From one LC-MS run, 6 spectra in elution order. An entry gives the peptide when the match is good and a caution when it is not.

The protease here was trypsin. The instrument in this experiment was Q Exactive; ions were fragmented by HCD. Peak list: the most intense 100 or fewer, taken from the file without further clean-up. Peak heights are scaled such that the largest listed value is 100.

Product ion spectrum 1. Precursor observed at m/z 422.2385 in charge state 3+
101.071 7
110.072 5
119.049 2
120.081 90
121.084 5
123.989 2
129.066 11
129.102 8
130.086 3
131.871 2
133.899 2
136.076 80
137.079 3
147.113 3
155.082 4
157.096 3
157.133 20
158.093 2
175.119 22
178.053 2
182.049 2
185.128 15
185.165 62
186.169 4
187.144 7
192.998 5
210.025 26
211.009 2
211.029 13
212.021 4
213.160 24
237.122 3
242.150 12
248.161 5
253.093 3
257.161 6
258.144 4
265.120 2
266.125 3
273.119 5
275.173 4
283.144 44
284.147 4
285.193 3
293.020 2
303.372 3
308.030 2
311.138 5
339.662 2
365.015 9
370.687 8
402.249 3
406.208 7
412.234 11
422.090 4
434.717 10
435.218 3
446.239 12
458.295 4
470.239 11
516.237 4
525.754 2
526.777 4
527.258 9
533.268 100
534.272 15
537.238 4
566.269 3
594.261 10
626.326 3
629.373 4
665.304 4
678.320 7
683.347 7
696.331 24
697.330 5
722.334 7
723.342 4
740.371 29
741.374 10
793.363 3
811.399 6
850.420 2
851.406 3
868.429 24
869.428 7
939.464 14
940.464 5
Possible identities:
1. IVLAGAGGVDHQK (confidence 99%)
Calculated mass: 1263.6935 Da
Error: +0.1 ppm
Share of listed intensity explained: 33%
Annotation: imm(Q) at 101.071 | imm(H) at 110.072 | y1-H2O at 129.102 | y1-NH3 at 130.086 | y1 at 147.113 | a2 at 185.165 | a2 13C at 186.169 | b2 at 213.160 | int LAG at 242.150 | y2-H2O at 257.161 | y2-NH3 at 258.144 | y2 at 275.173 | y7²⁺ at 370.687 | y8²⁺ at 406.208 | y3 at 412.234 | y9²⁺ at 434.717 | y9²⁺ 13C at 435.218 | y10²⁺ at 470.239 | y11²⁺ at 526.777 | y4 at 527.258 | y5 at 626.326 | y6 at 683.347 | y7 at 740.371 | y7 13C at 741.374 | y8 at 811.399 | y9-H2O at 850.420 | y9-NH3 at 851.406 | y9 at 868.429 | y9 13C at 869.428 | y10 at 939.464 | y10 13C at 940.464

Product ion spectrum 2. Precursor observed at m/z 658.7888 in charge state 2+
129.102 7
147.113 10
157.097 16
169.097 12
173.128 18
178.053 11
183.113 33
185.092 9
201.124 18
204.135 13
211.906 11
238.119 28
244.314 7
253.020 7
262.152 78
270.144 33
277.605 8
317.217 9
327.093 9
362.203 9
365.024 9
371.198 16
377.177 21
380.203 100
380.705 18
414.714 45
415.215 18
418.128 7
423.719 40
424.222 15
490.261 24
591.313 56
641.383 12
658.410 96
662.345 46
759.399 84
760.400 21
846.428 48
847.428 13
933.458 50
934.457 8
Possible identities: unassigned

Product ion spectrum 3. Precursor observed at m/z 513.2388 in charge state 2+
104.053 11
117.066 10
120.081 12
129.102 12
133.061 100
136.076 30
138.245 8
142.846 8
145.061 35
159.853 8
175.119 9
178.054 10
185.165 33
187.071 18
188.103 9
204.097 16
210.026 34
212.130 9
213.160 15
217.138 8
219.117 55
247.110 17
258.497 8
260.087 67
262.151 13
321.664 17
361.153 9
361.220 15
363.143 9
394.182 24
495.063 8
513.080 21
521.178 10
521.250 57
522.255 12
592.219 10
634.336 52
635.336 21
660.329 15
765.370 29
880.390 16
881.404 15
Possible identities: unknown

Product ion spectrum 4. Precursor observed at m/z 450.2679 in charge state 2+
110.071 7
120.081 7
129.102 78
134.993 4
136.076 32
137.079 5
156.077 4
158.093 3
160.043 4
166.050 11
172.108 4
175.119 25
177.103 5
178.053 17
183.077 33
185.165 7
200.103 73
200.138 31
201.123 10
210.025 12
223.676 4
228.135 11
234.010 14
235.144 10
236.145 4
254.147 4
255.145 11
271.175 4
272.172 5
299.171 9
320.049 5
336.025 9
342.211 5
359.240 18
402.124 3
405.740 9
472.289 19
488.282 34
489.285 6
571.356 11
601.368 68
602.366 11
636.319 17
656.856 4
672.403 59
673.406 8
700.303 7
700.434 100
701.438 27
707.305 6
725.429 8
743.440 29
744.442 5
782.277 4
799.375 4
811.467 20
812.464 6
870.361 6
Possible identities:
1. AQVIEALR (confidence 90%)
Calculated mass: 898.5236 Da
Error: -2.6 ppm
Share of listed intensity explained: 52%
Annotation: y1-NH3 at 158.093 | a2 at 172.108 | y1 at 175.119 | b2-NH3 at 183.077 | b2 at 200.103 | int QV-CO at 200.138 | int QV at 228.135 | a3 at 271.175 | b3 at 299.171 | y3-NH3 at 342.211 | y3 at 359.240 | y7-H2O²⁺ at 405.740 | y4 at 488.282 | y4 13C at 489.285 | y5 at 601.368 | y5 13C at 602.366 | y6 at 700.434 | y6 13C at 701.438 | y7-NH3 at 811.467 | y7-NH3 13C at 812.464

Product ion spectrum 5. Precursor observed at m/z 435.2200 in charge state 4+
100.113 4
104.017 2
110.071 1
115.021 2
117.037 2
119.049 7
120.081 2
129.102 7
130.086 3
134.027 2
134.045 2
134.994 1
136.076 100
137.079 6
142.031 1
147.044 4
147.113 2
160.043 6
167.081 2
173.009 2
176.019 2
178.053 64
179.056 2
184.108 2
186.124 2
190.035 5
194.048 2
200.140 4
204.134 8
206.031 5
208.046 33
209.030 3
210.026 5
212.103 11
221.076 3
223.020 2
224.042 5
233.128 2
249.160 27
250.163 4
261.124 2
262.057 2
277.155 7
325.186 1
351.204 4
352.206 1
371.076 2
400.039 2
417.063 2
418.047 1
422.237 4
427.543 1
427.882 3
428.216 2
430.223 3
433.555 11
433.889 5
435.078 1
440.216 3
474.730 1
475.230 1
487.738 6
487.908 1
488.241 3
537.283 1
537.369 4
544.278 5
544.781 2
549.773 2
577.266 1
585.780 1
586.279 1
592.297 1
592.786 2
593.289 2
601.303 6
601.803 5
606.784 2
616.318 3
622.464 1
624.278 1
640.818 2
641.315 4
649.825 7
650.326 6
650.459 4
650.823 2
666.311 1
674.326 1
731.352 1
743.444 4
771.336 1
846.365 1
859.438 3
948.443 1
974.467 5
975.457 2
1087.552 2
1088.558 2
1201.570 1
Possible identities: unidentified

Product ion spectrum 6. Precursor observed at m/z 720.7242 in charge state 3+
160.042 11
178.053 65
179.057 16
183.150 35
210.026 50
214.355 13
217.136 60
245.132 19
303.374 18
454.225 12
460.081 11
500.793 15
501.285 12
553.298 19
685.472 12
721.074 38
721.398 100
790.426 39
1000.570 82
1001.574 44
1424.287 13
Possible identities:
1. MISAITNQTTVPIGDAVISTK (confidence 60%)
Annotation: a2 at 217.136 | b2 at 245.132 | y10²⁺ at 500.793 | int PIGDAV at 553.298 | y8 at 790.426 | y10 at 1000.570 | y10 13C at 1001.574